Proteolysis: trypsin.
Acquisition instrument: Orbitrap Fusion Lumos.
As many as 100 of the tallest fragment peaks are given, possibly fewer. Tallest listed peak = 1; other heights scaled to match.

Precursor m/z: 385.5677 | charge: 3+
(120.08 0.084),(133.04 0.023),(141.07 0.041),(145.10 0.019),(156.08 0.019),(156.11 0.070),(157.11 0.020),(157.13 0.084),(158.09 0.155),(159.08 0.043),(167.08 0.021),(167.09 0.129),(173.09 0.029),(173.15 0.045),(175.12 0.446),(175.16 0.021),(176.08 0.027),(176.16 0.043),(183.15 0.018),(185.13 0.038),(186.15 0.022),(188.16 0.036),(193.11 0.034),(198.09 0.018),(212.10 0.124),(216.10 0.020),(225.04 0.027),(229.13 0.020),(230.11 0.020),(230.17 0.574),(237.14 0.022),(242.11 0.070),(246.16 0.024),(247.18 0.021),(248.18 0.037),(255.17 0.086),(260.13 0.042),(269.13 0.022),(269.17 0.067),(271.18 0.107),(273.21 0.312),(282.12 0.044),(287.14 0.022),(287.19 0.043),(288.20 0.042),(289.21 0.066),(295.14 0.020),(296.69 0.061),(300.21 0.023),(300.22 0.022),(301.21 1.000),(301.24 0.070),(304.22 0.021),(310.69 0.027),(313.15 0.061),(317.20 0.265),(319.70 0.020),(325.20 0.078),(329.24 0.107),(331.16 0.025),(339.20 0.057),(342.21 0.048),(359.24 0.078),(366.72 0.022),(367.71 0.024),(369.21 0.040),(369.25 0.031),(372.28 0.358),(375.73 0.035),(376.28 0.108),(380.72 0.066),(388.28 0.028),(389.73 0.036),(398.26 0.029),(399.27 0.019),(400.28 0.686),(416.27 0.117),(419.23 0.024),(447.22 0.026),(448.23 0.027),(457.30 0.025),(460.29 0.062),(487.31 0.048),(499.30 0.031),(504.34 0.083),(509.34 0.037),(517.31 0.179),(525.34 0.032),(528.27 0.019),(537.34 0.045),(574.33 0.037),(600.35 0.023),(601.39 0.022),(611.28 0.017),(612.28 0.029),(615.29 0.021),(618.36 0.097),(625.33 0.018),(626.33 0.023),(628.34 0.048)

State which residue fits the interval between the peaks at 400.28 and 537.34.
The spacing comes out at 137.06. That corresponds to histidine (H), residue mass 137.06.

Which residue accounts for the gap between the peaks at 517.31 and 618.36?
Here the gap is 101.05, a match for threonine (T) with its residue mass of 101.05.

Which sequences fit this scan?
  [TMT6plex]-AVHTGTAIR, 0.99

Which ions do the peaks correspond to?
ion	m/z
TG-H2O internal	141.07
TA-CO internal	145.10
y1-H2O	157.11
AI-CO internal	157.13
y1-NH3	158.09
TG internal	159.08
TA internal	173.09
y1	175.12
AI internal	185.13
GTA-H2O internal	212.10
GTA internal	230.11
cleaved tag	230.17
VH internal	237.14
TGT-H2O internal	242.11
TGT internal	260.13
b3^2	269.17
y2-NH3	271.18
a1	273.21
y2	288.20
b1	301.21
b4-H2O^2	310.69
b4^2	319.70
TGTA internal	331.16
b5-H2O^2	339.20
y3-NH3	342.21
y3	359.24
y7-H2O^2	369.21
a2	372.28
b6-H2O^2	389.73
b2	400.28
y4	460.29
y5-H2O	499.30
a3	509.34
y5	517.31
b3	537.34
y6-H2O	600.35
y6	618.36

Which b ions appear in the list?
b1, b2, b3 and b4.

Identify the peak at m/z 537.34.
m/z 537.34 is labelled b3, which refers to the first 3 residues (AVH), charge 1+.

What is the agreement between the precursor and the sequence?
Error in ppm: +3.7 (calculated m/z 385.5663).